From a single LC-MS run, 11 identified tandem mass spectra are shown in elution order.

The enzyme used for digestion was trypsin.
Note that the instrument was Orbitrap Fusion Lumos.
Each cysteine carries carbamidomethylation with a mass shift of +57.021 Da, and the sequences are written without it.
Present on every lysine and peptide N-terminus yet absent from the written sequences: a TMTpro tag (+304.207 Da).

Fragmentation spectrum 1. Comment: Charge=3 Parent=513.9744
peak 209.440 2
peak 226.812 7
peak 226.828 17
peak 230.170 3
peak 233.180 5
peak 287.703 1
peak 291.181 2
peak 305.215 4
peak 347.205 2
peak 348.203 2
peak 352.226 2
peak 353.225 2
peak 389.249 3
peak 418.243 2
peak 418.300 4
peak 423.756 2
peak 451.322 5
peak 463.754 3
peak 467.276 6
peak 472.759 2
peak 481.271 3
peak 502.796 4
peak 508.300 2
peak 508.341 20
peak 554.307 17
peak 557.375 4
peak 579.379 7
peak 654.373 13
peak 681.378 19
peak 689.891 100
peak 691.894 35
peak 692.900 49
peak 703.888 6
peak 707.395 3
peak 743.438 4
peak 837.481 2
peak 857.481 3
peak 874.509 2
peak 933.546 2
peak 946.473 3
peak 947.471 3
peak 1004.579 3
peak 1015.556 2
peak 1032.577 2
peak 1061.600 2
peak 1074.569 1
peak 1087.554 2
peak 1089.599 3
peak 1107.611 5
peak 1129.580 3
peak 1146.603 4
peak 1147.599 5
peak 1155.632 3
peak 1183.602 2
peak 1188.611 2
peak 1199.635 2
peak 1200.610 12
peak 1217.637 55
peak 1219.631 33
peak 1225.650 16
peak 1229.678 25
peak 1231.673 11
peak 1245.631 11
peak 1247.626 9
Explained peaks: b2²⁺ 287.703, intact tag 305.215, b3²⁺ 352.226, b1 418.300, y1 451.322, b6-NH3²⁺ 472.759, b6²⁺ 481.271, precursor-NH3³⁺ 508.300, y2 508.341, b2-NH3 557.375, y3 579.379, b4-NH3 743.438, y6 837.481, b5-NH3 857.481, b5 874.509, a7 1004.579, b7-NH3 1015.556, b7 1032.577, a8 1061.600, b8 1089.599
Match: LREGNSAGK [90%]
Calculated monoisotopic mass: 1538.9026 Da | Precursor error: -0.8 ppm | Share of listed intensity explained: 13% | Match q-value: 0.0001 | Observed mass: 1538.901 Da

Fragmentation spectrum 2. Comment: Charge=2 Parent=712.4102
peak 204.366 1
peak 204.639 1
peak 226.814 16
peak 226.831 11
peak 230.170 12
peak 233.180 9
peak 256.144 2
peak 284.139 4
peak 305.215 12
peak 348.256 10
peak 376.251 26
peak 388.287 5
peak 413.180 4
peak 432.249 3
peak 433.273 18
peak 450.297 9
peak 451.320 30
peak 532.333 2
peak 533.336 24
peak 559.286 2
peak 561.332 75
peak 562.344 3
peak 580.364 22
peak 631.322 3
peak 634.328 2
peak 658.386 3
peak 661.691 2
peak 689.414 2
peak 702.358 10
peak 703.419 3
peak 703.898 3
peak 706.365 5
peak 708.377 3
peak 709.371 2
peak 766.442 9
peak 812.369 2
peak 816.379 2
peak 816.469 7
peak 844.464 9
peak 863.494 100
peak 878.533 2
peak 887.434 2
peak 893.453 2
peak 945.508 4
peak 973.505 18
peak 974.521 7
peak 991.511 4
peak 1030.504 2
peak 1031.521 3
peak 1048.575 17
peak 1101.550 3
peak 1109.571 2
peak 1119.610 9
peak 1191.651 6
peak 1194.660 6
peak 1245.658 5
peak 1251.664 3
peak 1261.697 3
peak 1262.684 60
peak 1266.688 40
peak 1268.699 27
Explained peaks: internal PW-CO 256.144, internal PW 284.139, intact tag 305.215, a1 348.256, b1 376.251, internal PWE 413.180, y4²⁺ 432.249, b2 433.273, y1 451.320, a3 533.336, b3 561.332, y2 580.364, b4 658.386, precursor-NH3²⁺ 703.898, y3 766.442, a5 816.469, b5 844.464, y4 863.494, a6 945.508, b6 973.505, y5-NH3 974.521, y6 1048.575
Match: AGQPWEK [99%]
Calculated monoisotopic mass: 1422.8116 Da | Precursor error: -4.1 ppm | Share of listed intensity explained: 59% | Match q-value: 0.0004 | Observed mass: 1422.806 Da

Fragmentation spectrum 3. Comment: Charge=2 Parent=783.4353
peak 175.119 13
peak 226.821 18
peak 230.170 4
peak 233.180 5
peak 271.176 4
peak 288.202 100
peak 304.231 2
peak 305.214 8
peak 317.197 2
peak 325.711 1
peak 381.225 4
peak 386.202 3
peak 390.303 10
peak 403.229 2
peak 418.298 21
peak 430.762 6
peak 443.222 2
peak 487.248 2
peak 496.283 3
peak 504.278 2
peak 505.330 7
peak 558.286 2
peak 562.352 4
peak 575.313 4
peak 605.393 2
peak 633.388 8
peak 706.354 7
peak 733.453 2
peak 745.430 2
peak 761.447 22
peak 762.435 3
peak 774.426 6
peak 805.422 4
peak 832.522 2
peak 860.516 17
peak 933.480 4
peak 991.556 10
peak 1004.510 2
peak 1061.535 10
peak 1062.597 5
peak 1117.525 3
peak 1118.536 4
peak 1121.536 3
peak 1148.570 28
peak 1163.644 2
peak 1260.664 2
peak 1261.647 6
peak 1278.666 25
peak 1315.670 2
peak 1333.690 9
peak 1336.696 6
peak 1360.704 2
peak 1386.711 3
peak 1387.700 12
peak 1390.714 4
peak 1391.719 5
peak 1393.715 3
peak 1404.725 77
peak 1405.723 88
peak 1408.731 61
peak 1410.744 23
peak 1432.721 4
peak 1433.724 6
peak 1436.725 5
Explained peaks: y1 175.119, y2-NH3 271.176, y2 288.202, intact tag 305.214, y3-NH3 386.202, a1 390.303, y3 403.229, b1 418.298, y4-NH3 487.248, y4 504.278, b2 505.330, y5-NH3 558.286, b3 562.352, y5 575.313, a4 605.393, b4 633.388, y6 706.354, a5 733.453, b5 761.447, precursor-H2O²⁺ 774.426, y7 805.422, a6 832.522, b6 860.516, y8 933.480, b7 991.556, y9 1004.510, y10 1061.535, b8 1062.597, y11 1148.570, b9 1163.644, b10-H2O 1260.664, b10-NH3 1261.647, b10 1278.666
Match: LSGAQVMATDLR [99%]
Calculated monoisotopic mass: 1564.8568 Da | Precursor error: -0.5 ppm | Share of listed intensity explained: 48% | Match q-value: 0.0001 | Observed mass: 1564.856 Da

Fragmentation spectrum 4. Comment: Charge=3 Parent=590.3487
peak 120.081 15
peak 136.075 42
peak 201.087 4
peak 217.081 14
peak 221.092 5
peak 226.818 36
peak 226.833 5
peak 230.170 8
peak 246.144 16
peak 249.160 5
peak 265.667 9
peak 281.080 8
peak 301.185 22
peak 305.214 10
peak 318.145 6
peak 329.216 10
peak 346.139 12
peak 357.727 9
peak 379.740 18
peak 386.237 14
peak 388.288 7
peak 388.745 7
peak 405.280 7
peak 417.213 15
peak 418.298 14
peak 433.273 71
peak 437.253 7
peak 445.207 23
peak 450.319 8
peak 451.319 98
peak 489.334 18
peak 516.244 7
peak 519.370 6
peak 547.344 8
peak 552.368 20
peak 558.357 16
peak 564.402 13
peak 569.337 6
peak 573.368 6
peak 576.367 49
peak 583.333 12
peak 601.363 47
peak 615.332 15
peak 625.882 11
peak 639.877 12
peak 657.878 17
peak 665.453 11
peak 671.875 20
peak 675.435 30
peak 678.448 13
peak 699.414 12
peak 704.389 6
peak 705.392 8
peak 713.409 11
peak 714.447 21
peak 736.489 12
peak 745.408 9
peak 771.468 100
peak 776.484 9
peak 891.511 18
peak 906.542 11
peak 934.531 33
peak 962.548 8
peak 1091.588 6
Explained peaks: intact tag 305.214, b1 418.298, y1 451.319, b2 489.334, b3-H2O 558.357, y2 564.402, b3 576.367, b4 675.435, y3 678.448, b5 776.484, b6 891.511, b7 962.548, b8 1091.588
Match: LASVTDAENIK [99%]
Calculated monoisotopic mass: 1768.0228 Da | Precursor error: +0.9 ppm | Share of listed intensity explained: 27% | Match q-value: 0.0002 | Observed mass: 1768.024 Da
Apparently also in the isolation window: QPALGYLN, 2+, precursor 590.34. Ions: y2 246.144, b3 601.363, b4 714.447, b5 771.468, b6 934.531

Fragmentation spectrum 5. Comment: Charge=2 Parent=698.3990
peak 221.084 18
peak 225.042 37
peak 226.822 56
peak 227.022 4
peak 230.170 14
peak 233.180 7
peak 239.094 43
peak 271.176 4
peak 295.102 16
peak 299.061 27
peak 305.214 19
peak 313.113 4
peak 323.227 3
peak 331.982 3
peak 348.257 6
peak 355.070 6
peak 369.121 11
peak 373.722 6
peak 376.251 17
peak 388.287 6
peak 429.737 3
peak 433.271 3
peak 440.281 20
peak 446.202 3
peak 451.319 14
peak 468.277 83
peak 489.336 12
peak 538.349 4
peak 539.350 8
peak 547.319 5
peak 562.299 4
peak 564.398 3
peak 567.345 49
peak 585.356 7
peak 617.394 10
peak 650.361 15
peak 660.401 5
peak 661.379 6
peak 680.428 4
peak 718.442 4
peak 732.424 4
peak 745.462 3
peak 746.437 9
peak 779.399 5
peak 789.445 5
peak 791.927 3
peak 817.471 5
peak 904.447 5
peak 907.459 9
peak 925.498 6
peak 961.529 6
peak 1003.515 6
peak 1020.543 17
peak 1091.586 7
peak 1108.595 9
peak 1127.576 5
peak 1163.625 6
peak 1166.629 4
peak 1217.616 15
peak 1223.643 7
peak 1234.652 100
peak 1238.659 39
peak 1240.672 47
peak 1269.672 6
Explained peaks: y2-NH3 271.176, intact tag 305.214, a1 348.257, b1 376.251, b2 489.336, y5-NH3 562.299, b3 617.394, y6 650.361, a4 718.442, b4 746.437, y7 779.399, b5 817.471, y8 907.459, b7 961.529, y9-NH3 1003.515, y9 1020.543, b8 1108.595
Match: ALQEASGFIR [99%]
Calculated monoisotopic mass: 1394.7843 Da | Precursor error: -0.6 ppm | Share of listed intensity explained: 18% | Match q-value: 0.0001 | Observed mass: 1394.783 Da

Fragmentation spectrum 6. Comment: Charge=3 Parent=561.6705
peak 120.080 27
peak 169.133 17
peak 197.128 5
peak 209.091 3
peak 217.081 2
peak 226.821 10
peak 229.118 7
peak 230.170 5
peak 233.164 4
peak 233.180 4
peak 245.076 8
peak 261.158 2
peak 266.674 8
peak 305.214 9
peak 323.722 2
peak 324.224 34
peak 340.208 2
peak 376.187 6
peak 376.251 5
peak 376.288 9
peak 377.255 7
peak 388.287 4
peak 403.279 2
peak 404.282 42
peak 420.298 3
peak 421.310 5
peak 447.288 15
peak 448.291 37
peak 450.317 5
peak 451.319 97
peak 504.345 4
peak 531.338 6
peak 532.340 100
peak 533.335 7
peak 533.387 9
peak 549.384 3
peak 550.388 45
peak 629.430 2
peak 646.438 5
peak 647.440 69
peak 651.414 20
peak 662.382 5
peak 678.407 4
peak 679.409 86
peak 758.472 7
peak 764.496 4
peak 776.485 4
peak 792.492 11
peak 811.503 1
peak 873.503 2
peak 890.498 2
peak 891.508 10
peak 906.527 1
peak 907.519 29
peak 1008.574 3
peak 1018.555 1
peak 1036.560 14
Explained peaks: immonium F 120.080, internal PV-CO 169.133, internal PV 197.128, internal DE-CO 217.081, internal ID 229.118, internal FI-CO 233.164, internal DE 245.076, internal FI 261.158, intact tag 305.214, y3²⁺ 324.224, internal FID 376.187, a1 376.288, b1 404.282, y1 451.319, a2 504.345, b2 532.340, y2 550.388, y3-H2O 629.430, y3 647.440, a3 651.414, b3-NH3 662.382, b3 679.409, y4-H2O 758.472, a4 764.496, y4 776.485, b4 792.492, y5-H2O 873.503, b5-NH3 890.498, y5 891.508, b5 907.519, a6 1008.574, b6-H2O 1018.555, b6 1036.560
Match: VQFIDEPVK [99%]
Calculated monoisotopic mass: 1681.9900 Da | Precursor error: -0.2 ppm | Share of listed intensity explained: 82% | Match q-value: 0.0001 | Observed mass: 1681.990 Da

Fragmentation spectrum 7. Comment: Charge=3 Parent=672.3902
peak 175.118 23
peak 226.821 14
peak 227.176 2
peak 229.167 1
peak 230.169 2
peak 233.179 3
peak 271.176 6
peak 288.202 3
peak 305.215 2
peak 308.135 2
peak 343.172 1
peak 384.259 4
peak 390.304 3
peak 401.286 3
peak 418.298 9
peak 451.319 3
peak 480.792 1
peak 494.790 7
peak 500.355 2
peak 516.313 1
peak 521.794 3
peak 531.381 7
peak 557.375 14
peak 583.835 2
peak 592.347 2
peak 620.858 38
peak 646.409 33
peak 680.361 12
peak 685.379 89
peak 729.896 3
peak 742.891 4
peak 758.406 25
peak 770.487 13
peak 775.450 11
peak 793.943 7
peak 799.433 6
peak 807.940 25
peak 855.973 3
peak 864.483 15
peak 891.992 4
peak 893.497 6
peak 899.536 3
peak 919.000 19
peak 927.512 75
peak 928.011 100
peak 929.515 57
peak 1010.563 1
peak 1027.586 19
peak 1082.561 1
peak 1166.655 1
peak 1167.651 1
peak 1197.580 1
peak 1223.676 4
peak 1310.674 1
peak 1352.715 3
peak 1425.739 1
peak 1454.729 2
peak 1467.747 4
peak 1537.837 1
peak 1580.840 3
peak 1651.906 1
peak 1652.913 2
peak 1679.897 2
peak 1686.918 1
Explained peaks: y1 175.118, internal LL 227.176, y2-NH3 271.176, y2 288.202, intact tag 305.215, internal EGR 343.172, y3-NH3 384.259, a1 390.304, y3 401.286, b1 418.298, b6²⁺ 494.790, y4 500.355, b7-NH3²⁺ 521.794, b2 531.381, y5 557.375, y11-NH3²⁺ 583.835, y11²⁺ 592.347, y12²⁺ 620.858, b3 646.409, b10²⁺ 680.361, y13²⁺ 685.379, b11²⁺ 729.896, y14²⁺ 742.891, b12²⁺ 758.406, y7 770.487, b4 775.450, y15²⁺ 799.433, b13²⁺ 807.940, b14-NH3²⁺ 855.973, b14²⁺ 864.483, y8 899.536, y10-NH3 1010.563, y10 1027.586, y11-NH3 1166.655, y11-NH3 13C 1167.651, y12-NH3 1223.676, y13-NH3 1352.715, y14-NH3 1467.747, y15-NH3 1580.840
Match: LLDEGRAGENVGVLLR [99%]
Calculated monoisotopic mass: 2014.1496 Da | Precursor error: -0.4 ppm | Share of listed intensity explained: 57% | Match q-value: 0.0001 | Observed mass: 2014.149 Da

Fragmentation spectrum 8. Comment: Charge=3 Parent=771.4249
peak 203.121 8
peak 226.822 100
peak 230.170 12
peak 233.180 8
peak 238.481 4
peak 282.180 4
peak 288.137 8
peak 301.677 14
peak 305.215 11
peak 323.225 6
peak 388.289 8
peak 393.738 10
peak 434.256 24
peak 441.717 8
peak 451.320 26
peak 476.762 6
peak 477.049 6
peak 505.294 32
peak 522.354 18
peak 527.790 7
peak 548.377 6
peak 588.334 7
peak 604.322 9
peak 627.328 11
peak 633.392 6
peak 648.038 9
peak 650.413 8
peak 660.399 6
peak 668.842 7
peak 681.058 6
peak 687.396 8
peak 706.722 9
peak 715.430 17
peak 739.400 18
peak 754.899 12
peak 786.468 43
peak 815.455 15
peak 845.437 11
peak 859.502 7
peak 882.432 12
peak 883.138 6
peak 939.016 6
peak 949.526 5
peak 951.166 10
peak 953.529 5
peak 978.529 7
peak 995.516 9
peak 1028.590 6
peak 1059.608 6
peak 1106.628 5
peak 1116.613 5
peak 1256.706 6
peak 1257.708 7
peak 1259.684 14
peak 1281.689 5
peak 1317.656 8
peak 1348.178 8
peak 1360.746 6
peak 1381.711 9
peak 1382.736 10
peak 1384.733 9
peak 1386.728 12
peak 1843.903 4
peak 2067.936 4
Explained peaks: intact tag 305.215, b1 434.256, b6²⁺ 476.762, b3 588.334, b9²⁺ 627.328, y6 660.399, b10-H2O²⁺ 668.842, b4 687.396, b5 815.455, y8 859.502, y10 1059.608, y12 1259.684, y13 1360.746
Match: EPGVQHTAETVAQALTISR [99%]
Calculated monoisotopic mass: 2311.2457 Da | Precursor error: +3.1 ppm | Share of listed intensity explained: 18% | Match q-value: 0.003 | Observed mass: 2311.253 Da

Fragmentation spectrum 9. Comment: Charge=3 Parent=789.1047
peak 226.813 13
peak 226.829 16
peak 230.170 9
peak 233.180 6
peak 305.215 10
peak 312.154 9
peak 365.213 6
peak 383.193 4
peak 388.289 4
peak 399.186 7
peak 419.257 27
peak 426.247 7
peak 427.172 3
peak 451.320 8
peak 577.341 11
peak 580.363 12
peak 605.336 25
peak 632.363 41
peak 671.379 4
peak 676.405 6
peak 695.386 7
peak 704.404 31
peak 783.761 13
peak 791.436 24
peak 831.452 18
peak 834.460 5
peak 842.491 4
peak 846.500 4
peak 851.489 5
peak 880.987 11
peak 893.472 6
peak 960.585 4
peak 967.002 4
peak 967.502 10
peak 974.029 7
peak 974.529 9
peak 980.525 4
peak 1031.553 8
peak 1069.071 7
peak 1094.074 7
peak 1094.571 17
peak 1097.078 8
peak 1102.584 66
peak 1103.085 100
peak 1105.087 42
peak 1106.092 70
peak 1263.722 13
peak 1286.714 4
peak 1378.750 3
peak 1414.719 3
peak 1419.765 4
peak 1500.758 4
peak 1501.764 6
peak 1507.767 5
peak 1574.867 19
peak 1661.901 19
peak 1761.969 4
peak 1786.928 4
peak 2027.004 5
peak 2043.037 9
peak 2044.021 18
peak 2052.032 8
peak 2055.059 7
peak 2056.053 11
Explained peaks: intact tag 305.215, internal PVD 312.154, internal PVDA 383.193, internal SPVD 399.186, b1 419.257, y4²⁺ 426.247, y1 451.320, a2 577.341, y2 580.363, b2 605.336, y8²⁺ 632.363, a3 676.405, y3 695.386, b3 704.404, b4 791.436, y12²⁺ 831.452, y4-NH3 834.460, y4 851.489, y13²⁺ 880.987, b13²⁺ 893.472, y14²⁺ 974.029, y14²⁺ 13C 974.529, y5 980.525, b7 1102.584, y8 1263.722, b9 1286.714, y9 1378.750, y11 1574.867, y12 1661.901
Match: NWVSPVDAIVERDEK [99%]
Calculated monoisotopic mass: 2364.2935 Da | Precursor error: -0.5 ppm | Share of listed intensity explained: 48% | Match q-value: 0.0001 | Observed mass: 2364.292 Da

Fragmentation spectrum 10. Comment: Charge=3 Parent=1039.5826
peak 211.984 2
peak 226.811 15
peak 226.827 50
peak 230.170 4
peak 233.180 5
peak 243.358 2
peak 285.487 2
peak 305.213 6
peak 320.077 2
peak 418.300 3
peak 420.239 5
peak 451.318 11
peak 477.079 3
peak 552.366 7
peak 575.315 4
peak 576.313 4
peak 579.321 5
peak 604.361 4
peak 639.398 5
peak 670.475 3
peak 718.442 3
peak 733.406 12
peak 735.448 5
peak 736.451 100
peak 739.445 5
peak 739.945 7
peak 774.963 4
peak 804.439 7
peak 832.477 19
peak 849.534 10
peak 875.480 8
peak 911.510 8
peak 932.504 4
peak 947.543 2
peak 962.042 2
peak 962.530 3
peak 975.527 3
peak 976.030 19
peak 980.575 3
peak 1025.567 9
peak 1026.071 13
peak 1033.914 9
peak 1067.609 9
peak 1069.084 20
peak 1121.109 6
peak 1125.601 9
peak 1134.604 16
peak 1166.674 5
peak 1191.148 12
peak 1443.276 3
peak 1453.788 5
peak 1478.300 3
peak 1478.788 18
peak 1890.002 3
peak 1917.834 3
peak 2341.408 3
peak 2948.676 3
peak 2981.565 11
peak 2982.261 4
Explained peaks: intact tag 305.213, b1 420.239, y1 451.318, y2 552.366, b3 604.361, y3 639.398, y4-H2O 718.442, b4 733.406, y4 736.451, b9²⁺ 739.445, b9²⁺ 13C 739.945, b10²⁺ 774.963, b5 804.439, b11²⁺ 832.477, y5 849.534, b6 875.480, b13²⁺ 911.510, b7 932.504, b14²⁺ 976.030, y6 980.575, b15²⁺ 1025.567, b15²⁺ 13C 1026.071, precursor-NH3³⁺ 1033.914, y7 1067.609, b16²⁺ 1069.084, b17-H2O²⁺ 1125.601, b17²⁺ 1134.604, y8 1166.674, b18²⁺ 1191.148, y11 1453.788
Match: DALEAAGLKADSAEVSMIPSTK [99%]
Calculated monoisotopic mass: 3115.7257 Da | Precursor error: +0.1 ppm | Share of listed intensity explained: 67% | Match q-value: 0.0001 | Observed mass: 3115.726 Da

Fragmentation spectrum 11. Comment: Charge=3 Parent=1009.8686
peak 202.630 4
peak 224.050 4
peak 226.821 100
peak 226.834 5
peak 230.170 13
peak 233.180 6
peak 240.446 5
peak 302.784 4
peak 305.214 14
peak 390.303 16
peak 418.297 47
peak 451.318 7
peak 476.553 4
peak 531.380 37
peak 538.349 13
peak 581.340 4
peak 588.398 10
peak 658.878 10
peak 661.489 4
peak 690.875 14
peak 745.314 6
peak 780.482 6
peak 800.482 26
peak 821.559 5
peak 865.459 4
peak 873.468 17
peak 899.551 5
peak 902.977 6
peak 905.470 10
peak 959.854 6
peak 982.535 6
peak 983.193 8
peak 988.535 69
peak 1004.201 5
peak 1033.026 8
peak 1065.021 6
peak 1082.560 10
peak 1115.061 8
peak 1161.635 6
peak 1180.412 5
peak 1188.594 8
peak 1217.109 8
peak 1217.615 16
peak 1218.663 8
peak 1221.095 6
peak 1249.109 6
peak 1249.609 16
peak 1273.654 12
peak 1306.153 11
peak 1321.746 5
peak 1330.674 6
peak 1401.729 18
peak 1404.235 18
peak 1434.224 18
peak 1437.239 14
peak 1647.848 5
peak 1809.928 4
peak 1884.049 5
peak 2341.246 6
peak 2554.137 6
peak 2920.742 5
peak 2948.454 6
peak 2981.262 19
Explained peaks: intact tag 305.214, a1 390.303, b1 418.297, y1 451.318, b2 531.380, y2 538.349, b3 588.398, y9-CH4SO²⁺ 658.878, y9²⁺ 690.875, y4 780.482, b5 800.482, y13-CH4SO²⁺ 873.468, b6 899.551, y13²⁺ 905.470, precursor-CH4SO³⁺ 988.535, y16-CH4SO²⁺ 1033.026, y16²⁺ 1065.021, y20-CH4SO²⁺ 1217.109, y20-CH4SO²⁺ 13C 1217.615, b9 1218.663, y20²⁺ 1249.109, y20²⁺ 13C 1249.609, b13 1647.848, y13 1809.928
Match: LLGPDVGFDSINDRPM(+15.99)AEELSK [90%]
Calculated monoisotopic mass: 3026.5880 Da | Precursor error: -1.3 ppm | Share of listed intensity explained: 49% | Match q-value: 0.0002 | Observed mass: 3026.584 Da